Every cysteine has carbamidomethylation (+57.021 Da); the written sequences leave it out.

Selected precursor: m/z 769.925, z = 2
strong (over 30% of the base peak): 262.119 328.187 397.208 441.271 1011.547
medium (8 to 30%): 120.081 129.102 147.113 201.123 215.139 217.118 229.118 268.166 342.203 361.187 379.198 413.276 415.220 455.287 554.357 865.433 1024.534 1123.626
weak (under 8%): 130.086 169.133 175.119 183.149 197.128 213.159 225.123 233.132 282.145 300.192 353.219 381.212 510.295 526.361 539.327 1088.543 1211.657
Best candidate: T[Formyl]VVSIPNGPSELAVK
Est. probability: 0.25
Other possibilities: [Formyl]-TVVSIPNGPSELAVK (0.15)
Peak annotations (first sequence):
y1	147.11
y10	1011.55
y12	1211.66
b2	229.12
b3	328.19
b4	415.22
y1-H2O	129.10
y1-NH3	130.09
y4-NH3	413.28
b4-H2O	397.21
b5-H2O	510.30
a2	201.12
a3	300.19

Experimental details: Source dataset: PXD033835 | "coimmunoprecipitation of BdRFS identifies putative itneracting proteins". Derived from Brachypodium distachyon. Conditions of this sample: material: leaf; health: healthy; extract: co-immunoprecipitation eluate, in-gel trypsin digest. Digestion enzyme: trypsin. What were the spectra measured on? Q Exactive HF. Fragment peaks have been charge-reduced to 1+ wherever their charge could be determined.